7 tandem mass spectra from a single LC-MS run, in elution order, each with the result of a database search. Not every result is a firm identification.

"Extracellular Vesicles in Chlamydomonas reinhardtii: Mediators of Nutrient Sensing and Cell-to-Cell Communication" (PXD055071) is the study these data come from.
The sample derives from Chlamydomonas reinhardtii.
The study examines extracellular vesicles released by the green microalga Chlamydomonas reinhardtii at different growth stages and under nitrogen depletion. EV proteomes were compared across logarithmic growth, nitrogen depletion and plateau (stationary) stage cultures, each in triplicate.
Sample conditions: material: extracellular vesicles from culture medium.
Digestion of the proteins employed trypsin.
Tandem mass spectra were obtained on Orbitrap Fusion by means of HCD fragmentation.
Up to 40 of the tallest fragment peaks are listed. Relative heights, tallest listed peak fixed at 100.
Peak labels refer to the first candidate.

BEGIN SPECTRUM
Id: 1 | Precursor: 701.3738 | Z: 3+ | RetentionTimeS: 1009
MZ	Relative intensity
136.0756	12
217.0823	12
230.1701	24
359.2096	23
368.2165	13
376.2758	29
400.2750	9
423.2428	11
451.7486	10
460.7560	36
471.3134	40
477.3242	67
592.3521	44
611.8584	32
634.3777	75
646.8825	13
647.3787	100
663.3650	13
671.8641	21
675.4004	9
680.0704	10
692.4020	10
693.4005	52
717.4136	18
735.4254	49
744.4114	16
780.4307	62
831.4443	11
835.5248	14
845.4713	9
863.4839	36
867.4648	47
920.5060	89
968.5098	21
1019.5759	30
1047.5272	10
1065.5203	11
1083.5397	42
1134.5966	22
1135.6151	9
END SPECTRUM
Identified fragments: y1 +K[TMT6plex] (376.28), y2 +T (477.32), y3 +D (592.35), y4 +T (693.40), y5 +S (780.43), y6 +S (867.46), y7 +T (968.51), y8 +D (1083.54), b2 +[TMT6plex]-VA (400.28), b3 +A (471.31), b4 +Y (634.38), b5 +T (735.43), b6 +Q (863.48), b7 +G (920.51), b8 +V (1019.58), b9 +D (1134.60), y8-H2O (1065.52), b5-H2O (717.41), b6-H2O (845.47), int. DT (217.08), immonium Y (136.08), tag ion (230.17)
ID: [TMT6plex]-VAAYTQGVDTSSTDTK[TMT6plex] (firm)
Modified residues: a TMT 6/10/11-plex tag on the N-terminus and a TMT 6/10/11-plex tag on K16
Formula: C84[13C]8H150N20[15N]2O33
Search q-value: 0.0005
Species: Chlamydomonas reinhardtii
Neutral mass: 2101.100 Da

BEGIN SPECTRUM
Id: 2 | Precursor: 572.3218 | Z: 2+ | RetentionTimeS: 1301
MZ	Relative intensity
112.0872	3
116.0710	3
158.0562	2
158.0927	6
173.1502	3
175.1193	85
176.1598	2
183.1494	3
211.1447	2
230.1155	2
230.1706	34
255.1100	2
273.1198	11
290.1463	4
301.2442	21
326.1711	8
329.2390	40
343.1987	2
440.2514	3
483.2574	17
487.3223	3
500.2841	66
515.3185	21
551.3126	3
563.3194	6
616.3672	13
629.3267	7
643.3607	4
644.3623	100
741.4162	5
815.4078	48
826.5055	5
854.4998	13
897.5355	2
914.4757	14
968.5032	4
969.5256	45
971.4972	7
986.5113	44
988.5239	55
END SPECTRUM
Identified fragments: y1 +R (175.12), y2 +D (290.15), y4 +PL (500.28), y5 +E (629.33), y6 +W (815.41), b1 +[TMT6plex]-V (329.24), b2 +W (515.32), b3 +E (644.36), b4 +P (741.42), b5 +L (854.50), b6 +D (969.53), y1-NH3 (158.09), y2-NH3 (273.12), y4-NH3 (483.26), a1 (301.24), a2 (487.32), a3 (616.37), a5 (826.51), parent-H2O++ (563.32), int. PL-CO (183.15), int. PL (211.14), int. PLD (326.17), immonium R-NH3 (112.09), tag ion (230.17)
ID: [TMT6plex]-VWEPLDR (firm)
Modified residues: a TMT 6/10/11-plex tag on the N-terminus
Formula: C50[13C]4H83N12[15N]O14
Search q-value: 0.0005
Species: Chlamydomonas reinhardtii
Neutral mass: 1142.629 Da

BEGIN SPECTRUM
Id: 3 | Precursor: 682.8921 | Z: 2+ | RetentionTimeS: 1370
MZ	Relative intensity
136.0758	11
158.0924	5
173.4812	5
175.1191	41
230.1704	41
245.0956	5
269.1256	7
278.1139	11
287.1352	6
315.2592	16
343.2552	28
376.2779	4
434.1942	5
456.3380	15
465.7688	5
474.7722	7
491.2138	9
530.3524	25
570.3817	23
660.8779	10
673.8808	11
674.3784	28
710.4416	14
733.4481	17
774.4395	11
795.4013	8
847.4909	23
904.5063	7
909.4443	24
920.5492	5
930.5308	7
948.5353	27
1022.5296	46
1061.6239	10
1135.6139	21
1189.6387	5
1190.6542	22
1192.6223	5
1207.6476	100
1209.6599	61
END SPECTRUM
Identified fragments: y1 +R (175.12), y6 (795.40), y7 +N (909.44), y8 +L (1022.53), b1 +[TMT6plex]-L (343.26), b2 +L (456.34), b3 +N (570.38), b4 +Y (733.45), b5 +N (847.49), b6 +T (948.54), b7 +L (1061.62), b8 +E (1190.65), y1-NH3 (158.09), y2-NH3 (287.14), b6-H2O (930.53), a1 (315.26), parent-H2O++ (673.88), parent-NH3++ (674.38), int. NY (278.11), immonium Y (136.08), tag ion (230.17)
ID: [TMT6plex]-LLNYNTLER (firm)
Modified residues: a TMT 6/10/11-plex tag on the N-terminus
Formula: C58[13C]4H102N15[15N]O18
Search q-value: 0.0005
Species: Chlamydomonas reinhardtii
Neutral mass: 1363.770 Da

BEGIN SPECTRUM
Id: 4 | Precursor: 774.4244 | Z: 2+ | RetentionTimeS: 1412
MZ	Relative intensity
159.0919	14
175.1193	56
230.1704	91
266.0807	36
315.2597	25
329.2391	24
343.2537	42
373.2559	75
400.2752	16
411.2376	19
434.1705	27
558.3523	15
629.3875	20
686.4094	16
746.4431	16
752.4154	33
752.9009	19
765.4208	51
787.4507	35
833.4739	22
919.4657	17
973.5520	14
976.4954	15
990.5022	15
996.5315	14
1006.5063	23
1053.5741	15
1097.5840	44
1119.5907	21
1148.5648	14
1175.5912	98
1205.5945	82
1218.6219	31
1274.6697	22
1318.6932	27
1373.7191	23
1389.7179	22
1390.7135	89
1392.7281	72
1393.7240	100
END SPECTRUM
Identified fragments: y1 +R (175.12), y3 +VV (373.26), y8 (919.47), y9 +A (990.50), y11 +GT (1148.56), y12 +G (1205.59), b1 +[TMT6plex]-L (343.25), b2 +G (400.28), b4 +GT (558.35), b5 +A (629.39), b6 +G (686.41), b7 +T (787.45), b10 +WSD (1175.59), b11 +V (1274.67), b12 +V (1373.72), a1 (315.26), parent-H2O++ (765.42), immonium W (159.09), tag ion (230.17)
ID: [TMT6plex]-LGGTAGTWSDVVR (firm)
Modified residues: a TMT 6/10/11-plex tag on the N-terminus
Formula: C65[13C]4H111N18[15N]O21
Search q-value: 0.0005
Species: Chlamydomonas reinhardtii
Neutral mass: 1546.834 Da

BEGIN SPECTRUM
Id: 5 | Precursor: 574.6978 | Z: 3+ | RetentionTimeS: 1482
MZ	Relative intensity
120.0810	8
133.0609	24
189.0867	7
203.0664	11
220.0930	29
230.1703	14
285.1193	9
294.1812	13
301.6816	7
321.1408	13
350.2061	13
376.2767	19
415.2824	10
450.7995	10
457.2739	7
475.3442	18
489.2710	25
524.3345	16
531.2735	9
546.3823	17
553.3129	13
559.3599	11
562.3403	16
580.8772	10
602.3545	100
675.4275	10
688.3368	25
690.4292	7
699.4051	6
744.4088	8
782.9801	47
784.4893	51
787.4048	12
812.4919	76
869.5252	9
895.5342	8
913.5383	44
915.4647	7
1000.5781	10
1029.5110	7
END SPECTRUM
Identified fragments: y1 +K[TMT6plex] (376.28), y3 +GE (562.34), y4 +L (675.43), b3++ +[TMT6plex]-IK[TMT6plex]E (415.28), b4++ +A (450.80), b5++ +F (524.33), b6++ +L (580.88), immonium F (120.08), tag ion (230.17)
ID: [TMT6plex]-IK[TMT6plex]EAFLGEK[TMT6plex] (good)
Modified residues: a TMT 6/10/11-plex tag on the N-terminus, a TMT 6/10/11-plex tag on K2 and a TMT 6/10/11-plex tag on K9
Formula: C72[13C]12H139N14[15N]3O20
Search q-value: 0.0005
Species: Chlamydomonas reinhardtii
Neutral mass: 1721.072 Da

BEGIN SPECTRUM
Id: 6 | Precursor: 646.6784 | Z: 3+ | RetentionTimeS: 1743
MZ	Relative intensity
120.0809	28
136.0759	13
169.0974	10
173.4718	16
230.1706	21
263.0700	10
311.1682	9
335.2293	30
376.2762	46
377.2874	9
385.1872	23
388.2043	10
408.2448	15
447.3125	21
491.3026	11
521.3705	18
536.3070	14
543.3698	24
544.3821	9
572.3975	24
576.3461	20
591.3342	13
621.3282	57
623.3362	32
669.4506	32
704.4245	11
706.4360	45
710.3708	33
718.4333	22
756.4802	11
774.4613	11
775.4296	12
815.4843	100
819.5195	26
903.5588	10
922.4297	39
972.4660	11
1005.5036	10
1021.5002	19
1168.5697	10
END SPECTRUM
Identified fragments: y1 +K[TMT6plex] (376.28), y2 +C[Carbamidomethyl] (536.31), y3 +S (623.34), y4 +S (710.37), y6 +DF (972.47), b3 +[TMT6plex]-TIV (543.37), b4 +Y (706.44), b5 +I (819.52), immonium F (120.08), immonium Y (136.08), tag ion (230.17)
ID: [TMT6plex]-TIVYIM[Oxidation]DFSSC[Carbamidomethyl]K[TMT6plex] (firm)
Modified residues: a TMT 6/10/11-plex tag on the N-terminus, oxidation on M6, carbamidomethylation on C11 and a TMT 6/10/11-plex tag on K12
Formula: C81[13C]8H142N16[15N]2O25S2
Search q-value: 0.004
Neutral mass: 1937.013 Da

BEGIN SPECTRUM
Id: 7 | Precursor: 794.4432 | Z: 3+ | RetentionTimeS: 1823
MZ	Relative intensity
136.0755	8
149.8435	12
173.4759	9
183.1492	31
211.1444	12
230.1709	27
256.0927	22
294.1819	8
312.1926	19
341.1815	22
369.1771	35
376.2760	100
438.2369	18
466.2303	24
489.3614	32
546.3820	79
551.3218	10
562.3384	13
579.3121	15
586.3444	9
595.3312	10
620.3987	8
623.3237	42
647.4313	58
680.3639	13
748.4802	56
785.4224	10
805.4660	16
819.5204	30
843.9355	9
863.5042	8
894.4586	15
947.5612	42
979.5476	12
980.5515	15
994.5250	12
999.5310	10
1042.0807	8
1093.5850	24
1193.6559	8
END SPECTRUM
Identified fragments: y1 +K[TMT6plex] (376.28), y3 +AD (562.34), y6 +GSV (805.47), b5 (785.42), y18-NH3++ (999.53), b18-H2O++ (994.53), tag ion (230.17)
ID: [TMT6plex]-HFVDGLASLPNPVGSVADK[TMT6plex] (tentative)
Neutral mass: 2380.308 Da